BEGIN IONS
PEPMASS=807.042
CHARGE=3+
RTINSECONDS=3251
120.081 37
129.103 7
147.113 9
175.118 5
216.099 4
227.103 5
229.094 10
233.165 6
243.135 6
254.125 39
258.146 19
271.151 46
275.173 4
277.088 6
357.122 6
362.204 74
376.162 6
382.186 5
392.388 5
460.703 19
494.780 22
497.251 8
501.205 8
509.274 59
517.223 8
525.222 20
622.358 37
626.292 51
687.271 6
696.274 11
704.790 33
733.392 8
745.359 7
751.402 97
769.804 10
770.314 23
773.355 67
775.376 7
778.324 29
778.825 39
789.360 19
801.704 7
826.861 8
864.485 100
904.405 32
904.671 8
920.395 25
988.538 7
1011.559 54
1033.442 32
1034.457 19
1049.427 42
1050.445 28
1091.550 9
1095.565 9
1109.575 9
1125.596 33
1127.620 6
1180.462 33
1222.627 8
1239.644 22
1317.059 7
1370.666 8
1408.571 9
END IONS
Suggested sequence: NRPEEFM[+15.9949]EMNNFIELFSQK, probability 0.95
Modified residues: oxidation on M7
Intensity explained: 76%
From protein: Sorting nexin-7 (SNX7, Q9UNH6)
Taxon: Homo sapiens
Precursor neutral mass: 2418.104 Da
Fragment annotation:
147.11	y1 +K
275.17	y2 +Q
362.20	y3 +S
509.27	y4 +F
622.36	y5 +L
751.40	y6 +E
864.49	y7 +I
1011.56	y8 +F
1125.60	y9 +N
1239.64	y10 +N
1370.67	y11 +M
271.15	b2 +NR
497.25	b4 +PE
626.29	b5 +E
773.36	b6 +F
920.40	b7 +M[+15.9949]
460.70	b7++
1049.43	b8 +E
525.22	b8++
1408.57	b11 +MNN
704.79	b11++
778.32	b12++ +F
129.10	y1-H2O
258.15	y2-NH3
733.39	y6-H2O
1222.63	y10-NH3
254.13	b2-NH3
696.27	b11-NH3++
769.80	b12-NH3++
216.10	int(SQ)
227.10	int(PE)
229.09	int(NN)
243.14	int(IE)
277.09	int(M[+15.9949]E)
376.16	int(NNF)
120.08	immonium F
778.83	b12++ isotope

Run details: Sample origin: Homo sapiens. Digestion: trypsin. MS/MS fragmentation: HCD.